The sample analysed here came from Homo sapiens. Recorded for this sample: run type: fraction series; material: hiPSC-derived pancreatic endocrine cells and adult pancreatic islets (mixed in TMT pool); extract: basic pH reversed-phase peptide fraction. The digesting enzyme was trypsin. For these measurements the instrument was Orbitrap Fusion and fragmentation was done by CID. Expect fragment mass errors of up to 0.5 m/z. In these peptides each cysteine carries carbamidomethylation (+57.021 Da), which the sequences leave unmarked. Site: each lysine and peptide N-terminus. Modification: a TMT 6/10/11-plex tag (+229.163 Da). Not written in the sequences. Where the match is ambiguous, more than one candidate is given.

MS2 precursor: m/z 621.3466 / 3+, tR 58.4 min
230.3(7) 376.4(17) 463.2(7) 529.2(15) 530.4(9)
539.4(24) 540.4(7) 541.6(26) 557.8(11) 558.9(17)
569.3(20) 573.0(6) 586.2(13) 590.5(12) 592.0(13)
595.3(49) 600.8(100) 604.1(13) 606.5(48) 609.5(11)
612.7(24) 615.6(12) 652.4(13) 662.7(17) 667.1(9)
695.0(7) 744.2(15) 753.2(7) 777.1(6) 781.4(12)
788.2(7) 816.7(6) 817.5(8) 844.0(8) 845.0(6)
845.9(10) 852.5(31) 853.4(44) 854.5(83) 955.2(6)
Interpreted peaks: b6(2+) at 541.6, y2 at 539.4, y1 at 376.4, b8(2+) at 662.7, b9(2+) at 744.2, y6(2+) at 529.2, y3 at 652.4, p-H2O(3+) at 615.6, y4 at 781.4, y2 isotope at 540.4
Best hit: YRQQFEELYK (almost certain, 99%)
Elemental formula: C81[13C]8H134N18[15N]2O23
Calculated monoisotopic mass: 1861.0140 Da
Mass error: +2.1 ppm
Protein match: Nucleoporin NUP188 (NUP188, Q5SRE5)
Residues: 173-182
Organism: Homo sapiens
Neutral mass: 1861.018 Da
Order taken from the database: Y1-Q4, F5-E6